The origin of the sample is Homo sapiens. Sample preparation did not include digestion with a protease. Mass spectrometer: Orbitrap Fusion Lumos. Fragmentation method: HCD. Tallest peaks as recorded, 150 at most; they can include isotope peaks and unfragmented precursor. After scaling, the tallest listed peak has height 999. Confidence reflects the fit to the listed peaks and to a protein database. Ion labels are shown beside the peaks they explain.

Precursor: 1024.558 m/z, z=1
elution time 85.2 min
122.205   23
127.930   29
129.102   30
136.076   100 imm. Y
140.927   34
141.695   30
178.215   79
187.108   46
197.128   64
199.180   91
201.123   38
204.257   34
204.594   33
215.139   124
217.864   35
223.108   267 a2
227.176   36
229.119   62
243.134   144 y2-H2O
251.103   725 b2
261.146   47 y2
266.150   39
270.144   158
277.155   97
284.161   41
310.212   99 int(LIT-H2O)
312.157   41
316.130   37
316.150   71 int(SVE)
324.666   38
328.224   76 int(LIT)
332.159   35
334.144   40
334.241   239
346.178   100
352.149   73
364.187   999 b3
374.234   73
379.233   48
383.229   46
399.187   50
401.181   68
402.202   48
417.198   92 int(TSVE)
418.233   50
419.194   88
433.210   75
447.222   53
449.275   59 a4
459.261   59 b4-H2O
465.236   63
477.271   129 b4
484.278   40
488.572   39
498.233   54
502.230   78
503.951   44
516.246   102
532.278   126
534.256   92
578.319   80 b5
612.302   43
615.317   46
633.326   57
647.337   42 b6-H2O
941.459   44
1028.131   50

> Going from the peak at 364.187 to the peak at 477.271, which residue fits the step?
The gap comes to 113.084. The residue that fits is leucine or isoleucine (L/I), residue mass 113.084.

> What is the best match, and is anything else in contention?
SYLITSVEL - almost certain, 98%

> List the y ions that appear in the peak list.
y2.

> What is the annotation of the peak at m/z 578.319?
m/z 578.319 = b5; the first 5 residues (SYLIT), charge 1+.